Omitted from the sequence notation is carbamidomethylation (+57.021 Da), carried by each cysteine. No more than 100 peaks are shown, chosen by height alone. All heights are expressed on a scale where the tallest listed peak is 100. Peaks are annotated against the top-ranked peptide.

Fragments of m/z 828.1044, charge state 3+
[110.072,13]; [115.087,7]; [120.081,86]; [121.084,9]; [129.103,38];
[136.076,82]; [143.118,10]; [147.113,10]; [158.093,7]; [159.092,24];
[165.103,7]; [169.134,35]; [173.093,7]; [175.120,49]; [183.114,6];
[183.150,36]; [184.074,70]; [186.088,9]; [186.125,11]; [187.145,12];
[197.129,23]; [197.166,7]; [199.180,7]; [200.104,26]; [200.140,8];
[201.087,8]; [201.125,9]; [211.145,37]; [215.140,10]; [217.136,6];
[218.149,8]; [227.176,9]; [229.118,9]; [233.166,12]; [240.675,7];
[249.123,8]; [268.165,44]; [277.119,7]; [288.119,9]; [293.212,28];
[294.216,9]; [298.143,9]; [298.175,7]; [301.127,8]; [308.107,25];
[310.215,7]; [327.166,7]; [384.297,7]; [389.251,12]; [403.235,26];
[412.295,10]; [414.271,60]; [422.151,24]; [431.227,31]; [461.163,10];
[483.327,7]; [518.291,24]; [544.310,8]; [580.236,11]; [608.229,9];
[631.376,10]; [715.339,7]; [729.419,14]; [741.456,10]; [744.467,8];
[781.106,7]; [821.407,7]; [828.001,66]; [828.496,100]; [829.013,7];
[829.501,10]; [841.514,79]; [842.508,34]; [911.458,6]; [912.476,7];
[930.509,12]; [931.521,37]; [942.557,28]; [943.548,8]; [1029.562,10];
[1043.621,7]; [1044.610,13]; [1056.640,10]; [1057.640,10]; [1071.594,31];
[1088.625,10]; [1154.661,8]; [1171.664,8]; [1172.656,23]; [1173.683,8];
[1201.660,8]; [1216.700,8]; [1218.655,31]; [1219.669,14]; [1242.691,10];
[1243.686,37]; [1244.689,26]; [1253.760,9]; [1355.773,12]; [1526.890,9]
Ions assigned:
175.120,y1 +R
389.251,y3 +TL
518.291,y4 +E
631.376,y5 +I
744.467,y6 +L
841.514,y7 +P
942.557,y8 +T
1071.594,y9 +E
1218.655,y10 +F
308.107,b2 +FC
422.151,b3 +N
608.229,b4 +W
158.093,y1-NH3
186.125,y3-H2O++
1201.660,y10-NH3
580.236,a4
268.165,int. PLG
431.227,int. PLGY
461.163,int. CNW
544.310,int. PLGYI
120.081,imm(F)
136.076,imm(Y)
159.092,imm(W)
121.084,imm(F) M+1
1219.669,y10 M+1
ID: FCNWIPLGYIFETPLIETLR, very high
Calculated monoisotopic mass: 2481.2766 Da
Precursor error: +5.9 ppm
Matched intensity: 36%
Backbone bonds with an ion: 12 of 19
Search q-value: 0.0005
Source protein: Exportin-1 (NCU01820, Q7RWC2)
Position in protein: 212-231
Organism: Neurospora crassa
Observed mass: 2481.291 Da
Residues the ladder does not order: F1-C2, I5-I10, T18-L19

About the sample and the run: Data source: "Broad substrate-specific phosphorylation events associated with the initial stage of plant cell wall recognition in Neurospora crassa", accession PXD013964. Source species: Neurospora crassa. Experimental condition: strain: FGSC 2489; genotype: wild type; medium: Vogel's salts, pre-grown on 2% sucrose; treatment: D-xylose; dose: 2 mM; time: 2 minute. Protein cleavage by trypsin. Which instrument? Q Exactive.